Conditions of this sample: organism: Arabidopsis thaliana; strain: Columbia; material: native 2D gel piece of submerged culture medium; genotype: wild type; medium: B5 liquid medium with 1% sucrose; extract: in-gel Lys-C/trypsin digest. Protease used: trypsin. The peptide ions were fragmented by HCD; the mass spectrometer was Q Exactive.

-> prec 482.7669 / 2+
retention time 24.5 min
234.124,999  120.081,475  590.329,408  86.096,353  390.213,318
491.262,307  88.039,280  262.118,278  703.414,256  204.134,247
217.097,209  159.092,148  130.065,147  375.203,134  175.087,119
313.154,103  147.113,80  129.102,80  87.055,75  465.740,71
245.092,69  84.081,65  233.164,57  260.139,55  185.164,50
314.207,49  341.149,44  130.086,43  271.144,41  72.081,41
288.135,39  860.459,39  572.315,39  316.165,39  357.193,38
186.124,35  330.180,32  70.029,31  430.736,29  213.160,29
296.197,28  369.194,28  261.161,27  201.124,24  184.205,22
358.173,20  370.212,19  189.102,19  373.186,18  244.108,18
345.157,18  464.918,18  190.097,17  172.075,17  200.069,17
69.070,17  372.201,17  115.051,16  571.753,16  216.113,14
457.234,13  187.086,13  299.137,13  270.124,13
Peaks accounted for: 147.113 [y1+ +K], 204.134 [y2+ +G], 390.213 [y3+ +W], 491.262 [y4+ +T], 590.329 [y5+ +V], 703.414 [y6+ +I], 262.118 [b2+ +NF], 375.203 [b3+ +I], 129.102 [y1-H2O+], 130.086 [y1-NH3+], 186.124 [y2-H2O+], 372.201 [y3-H2O+], 373.186 [y3-NH3+], 572.315 [y5-H2O+], 244.108 [b2-H2O+], 245.092 [b2-NH3+], 357.193 [b3-H2O+], 358.173 [b3-NH3+], 87.055 [a1+], 234.124 [a2+], 185.164 [IV-CO internal], 201.124 [VT internal], 213.160 [IV internal], 233.164 [FI-CO internal], 260.139 [TW-CO internal], 261.161 [FI internal], 270.124 [TW-H2O internal], 288.135 [TW internal], 296.197 [IVT-H2O internal], 314.207 [IVT internal], 345.157 [TWG internal], 72.081 [V immonium], 84.081 [K-NH3 immonium], 86.096 [L/I immonium], 120.081 [F immonium], 159.092 [W immonium]
Suggested sequence: NFIVTWGK - 0.99
Mods: none; Formula: C47H69N11O11; Monoisotopic mass: 963.5178 Da; Precursor error: +1.5 ppm; Share of listed intensity explained: 77%; Stretches of unproven order: N1-F2